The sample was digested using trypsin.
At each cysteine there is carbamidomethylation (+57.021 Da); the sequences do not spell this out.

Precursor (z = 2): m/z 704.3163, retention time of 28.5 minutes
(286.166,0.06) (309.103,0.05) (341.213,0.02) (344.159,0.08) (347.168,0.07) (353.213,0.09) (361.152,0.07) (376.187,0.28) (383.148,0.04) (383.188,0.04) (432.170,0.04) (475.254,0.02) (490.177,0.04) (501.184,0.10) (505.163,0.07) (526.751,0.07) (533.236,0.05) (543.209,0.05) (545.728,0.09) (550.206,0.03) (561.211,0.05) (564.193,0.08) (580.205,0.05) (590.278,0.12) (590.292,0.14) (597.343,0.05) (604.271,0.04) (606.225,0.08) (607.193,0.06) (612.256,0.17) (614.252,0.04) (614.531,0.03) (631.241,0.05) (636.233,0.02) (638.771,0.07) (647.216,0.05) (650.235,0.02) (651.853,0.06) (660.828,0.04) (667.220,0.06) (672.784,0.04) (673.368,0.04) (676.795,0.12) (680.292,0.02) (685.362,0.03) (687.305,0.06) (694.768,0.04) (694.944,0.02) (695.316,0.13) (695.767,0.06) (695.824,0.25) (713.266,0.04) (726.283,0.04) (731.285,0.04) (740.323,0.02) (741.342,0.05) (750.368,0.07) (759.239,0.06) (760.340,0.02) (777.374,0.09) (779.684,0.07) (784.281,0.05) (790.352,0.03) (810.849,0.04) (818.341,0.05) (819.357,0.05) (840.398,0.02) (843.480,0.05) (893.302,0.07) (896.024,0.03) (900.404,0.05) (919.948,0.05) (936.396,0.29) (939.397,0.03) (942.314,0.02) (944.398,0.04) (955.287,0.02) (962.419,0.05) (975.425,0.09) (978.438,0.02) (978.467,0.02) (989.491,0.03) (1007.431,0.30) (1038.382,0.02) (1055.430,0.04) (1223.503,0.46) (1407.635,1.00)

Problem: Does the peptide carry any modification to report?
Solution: Nope.

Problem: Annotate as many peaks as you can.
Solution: 376.187 (y3), 475.254 (y4), 590.292 (y5), 936.396 (y7), 1007.431 (y8), 1223.503 (y10), 612.256 (y10++), 818.341 (b7), 638.771 (y11-H2O++), 383.188 (b4-H2O), 614.252 (b6-H2O), 790.352 (a7), 695.316 (precursor-H2O++), 561.211 (internal CWDV)

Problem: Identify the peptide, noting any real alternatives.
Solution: LATDACWDVNSR 99%